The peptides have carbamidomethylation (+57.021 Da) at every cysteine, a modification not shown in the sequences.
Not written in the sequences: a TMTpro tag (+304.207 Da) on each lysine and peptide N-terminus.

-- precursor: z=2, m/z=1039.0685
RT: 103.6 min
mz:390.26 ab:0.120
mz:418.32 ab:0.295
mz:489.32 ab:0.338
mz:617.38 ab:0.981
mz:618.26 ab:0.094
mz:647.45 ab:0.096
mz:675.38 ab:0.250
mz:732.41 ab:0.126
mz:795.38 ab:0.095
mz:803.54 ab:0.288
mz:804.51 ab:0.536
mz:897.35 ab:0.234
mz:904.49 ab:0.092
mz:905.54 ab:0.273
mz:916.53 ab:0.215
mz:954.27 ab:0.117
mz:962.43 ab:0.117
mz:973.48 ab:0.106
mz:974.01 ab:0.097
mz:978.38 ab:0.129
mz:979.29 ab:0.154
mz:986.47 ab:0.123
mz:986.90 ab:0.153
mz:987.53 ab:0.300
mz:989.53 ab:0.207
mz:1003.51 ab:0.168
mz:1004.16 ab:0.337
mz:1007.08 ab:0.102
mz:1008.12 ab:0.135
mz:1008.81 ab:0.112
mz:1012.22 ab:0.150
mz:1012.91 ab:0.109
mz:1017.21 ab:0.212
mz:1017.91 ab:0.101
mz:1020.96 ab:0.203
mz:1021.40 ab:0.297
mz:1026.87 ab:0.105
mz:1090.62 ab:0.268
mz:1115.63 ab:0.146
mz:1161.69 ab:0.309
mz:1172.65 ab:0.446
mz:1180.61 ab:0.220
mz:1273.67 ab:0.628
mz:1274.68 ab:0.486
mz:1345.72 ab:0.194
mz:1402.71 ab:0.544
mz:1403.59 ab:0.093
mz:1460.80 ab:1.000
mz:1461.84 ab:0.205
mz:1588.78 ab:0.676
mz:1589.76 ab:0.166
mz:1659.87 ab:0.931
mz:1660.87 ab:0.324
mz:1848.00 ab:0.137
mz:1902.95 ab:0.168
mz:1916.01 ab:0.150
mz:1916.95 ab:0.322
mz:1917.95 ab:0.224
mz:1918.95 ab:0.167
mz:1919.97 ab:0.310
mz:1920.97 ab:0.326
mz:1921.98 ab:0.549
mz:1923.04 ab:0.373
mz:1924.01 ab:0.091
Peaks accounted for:
m/z 617.38: y5
m/z 732.41: y6
m/z 803.54: y7
m/z 916.53: y8
m/z 987.53: y9
m/z 1115.63: y10
m/z 1172.65: y11
m/z 1273.67: y12
m/z 1402.71: y13
m/z 1588.78: y14
m/z 795.38: y14^2
m/z 1659.87: y15
m/z 418.32: b1
m/z 489.32: b2
m/z 675.38: b3
m/z 804.51: b4
m/z 905.54: b5
m/z 962.43: b6
m/z 1090.62: b7
m/z 1161.69: b8
m/z 1345.72: b10
m/z 1460.80: b11
m/z 1902.95: b15
m/z 390.26: a1
m/z 647.45: a3
m/z 618.26: y5 iso1
m/z 1403.59: y13 iso1
m/z 1461.84: b11 iso1
m/z 1589.76: y14 iso1
Shortlist:
  LAWETGQALADSLLER (confidence 99%)
Formula: C86[13C]7H150N22[15N]2O29; Calculated monoisotopic mass: 2076.1176 Da; Mass error: +2.3 ppm; Share of listed intensity explained: 58%; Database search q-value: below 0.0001; Source protein: CobN component of cobalt chelatase involved in B12 biosynthesis (KY5_6081c, A0A291QHA5); Protein's organism: Streptomyces formicae; Measured neutral mass: 2076.122 Da

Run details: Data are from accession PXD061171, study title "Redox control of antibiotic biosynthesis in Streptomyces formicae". Source organism: Streptomyces formicae. Recorded for this sample: material: whole-cell biomass; medium: SFM agar; time: 5 days growth. Proteolysis: trypsin. Instrument: Orbitrap Eclipse, CID. Low-resolution MS/MS; allow 0.5 m/z on fragment masses.